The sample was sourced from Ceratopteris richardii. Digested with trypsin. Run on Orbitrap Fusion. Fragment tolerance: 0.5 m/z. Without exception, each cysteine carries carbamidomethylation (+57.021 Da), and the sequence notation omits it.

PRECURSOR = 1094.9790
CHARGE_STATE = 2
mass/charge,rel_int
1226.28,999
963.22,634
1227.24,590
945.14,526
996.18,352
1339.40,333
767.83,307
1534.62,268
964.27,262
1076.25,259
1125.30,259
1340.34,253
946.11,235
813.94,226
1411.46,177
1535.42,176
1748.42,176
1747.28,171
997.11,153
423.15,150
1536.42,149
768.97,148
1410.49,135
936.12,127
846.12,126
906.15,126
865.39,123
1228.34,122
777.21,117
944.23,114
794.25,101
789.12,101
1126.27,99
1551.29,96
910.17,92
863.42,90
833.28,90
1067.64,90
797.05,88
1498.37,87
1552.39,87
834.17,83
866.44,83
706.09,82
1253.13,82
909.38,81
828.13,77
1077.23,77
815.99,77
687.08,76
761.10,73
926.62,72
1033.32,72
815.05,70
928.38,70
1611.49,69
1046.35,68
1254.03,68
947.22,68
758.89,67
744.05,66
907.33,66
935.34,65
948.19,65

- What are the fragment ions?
  423.15 y3 +TFR, 794.25 y6 +LEE, 909.38 y7 +D, 996.18 y8 +S, 1125.30 y9 +E, 1226.28 y10 +T, 1339.40 y11 +I, 1410.49 y12 +A, 1611.49 y14 +NS, 928.38 y16(2+) +DE, 963.22 b9, 777.21 y6-NH3, 761.10 b7-H2O, 833.28 b8-NH3, 945.14 b9-H2O, 1046.35 b10-H2O, 935.34 a9, 946.11 b9-H2O iso1, 964.27 b9 iso1, 997.11 y8 iso1, 1126.27 y9 iso1, 1227.24 y10 iso1, 1340.34 y11 iso1

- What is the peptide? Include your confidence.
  {"EFGDENSAITESDLEETFR": "confident"}

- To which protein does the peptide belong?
  phosphoenolpyruvate carboxylase (KP509_37G026100, A0A8T2Q6K2), residues 138 to 156 (not unique: other genes encoding it, 1).

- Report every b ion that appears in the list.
  b9.